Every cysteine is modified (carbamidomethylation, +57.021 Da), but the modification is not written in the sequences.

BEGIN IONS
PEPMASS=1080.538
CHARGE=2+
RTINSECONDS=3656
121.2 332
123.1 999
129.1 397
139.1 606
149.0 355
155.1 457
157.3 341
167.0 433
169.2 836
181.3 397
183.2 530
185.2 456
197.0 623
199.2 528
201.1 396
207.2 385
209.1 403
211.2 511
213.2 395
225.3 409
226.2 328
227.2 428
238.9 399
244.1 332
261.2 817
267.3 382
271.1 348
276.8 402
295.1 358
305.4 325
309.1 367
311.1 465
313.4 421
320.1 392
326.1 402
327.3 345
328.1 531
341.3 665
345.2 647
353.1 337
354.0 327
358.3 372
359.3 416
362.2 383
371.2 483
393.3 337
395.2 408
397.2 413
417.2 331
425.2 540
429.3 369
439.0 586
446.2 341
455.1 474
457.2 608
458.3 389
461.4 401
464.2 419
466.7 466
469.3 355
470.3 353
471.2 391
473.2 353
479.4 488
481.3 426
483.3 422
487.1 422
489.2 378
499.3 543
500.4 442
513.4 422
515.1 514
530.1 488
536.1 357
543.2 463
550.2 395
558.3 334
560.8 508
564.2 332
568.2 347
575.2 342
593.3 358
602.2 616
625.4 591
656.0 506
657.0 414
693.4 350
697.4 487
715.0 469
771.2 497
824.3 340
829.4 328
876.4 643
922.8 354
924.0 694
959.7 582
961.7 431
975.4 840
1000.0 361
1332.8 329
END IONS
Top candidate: DDNQELLDELVTSLSQVKN
Est. probability: 0.99
PTMs: none
Theoretical neutral mass: 2159.0594 Da
Intensity explained: 10%
Protein: ATP synthase subunit b (atpF, P57120)
Precursor neutral mass: 2159.061 Da
Fragment assignments:
| m/z | ion |
|---|---|
| 261.2 | y(2) |
| 345.2 | b(3) |
| 473.2 | b(4) |
| 575.2 | y(5) |
| 602.2 | b(5) |
| 876.4 | y(8) |
| 975.4 | y(9) |
| 1332.8 | y(12) |

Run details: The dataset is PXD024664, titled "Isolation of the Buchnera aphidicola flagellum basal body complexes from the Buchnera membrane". The sample is from Buchnera aphidicola str. APS (Acyrthosiphon pisum). The proteins were cleaved with trypsin. The measurements were made on Orbitrap Fusion. The fragment scans are low resolution (about ±0.5 m/z).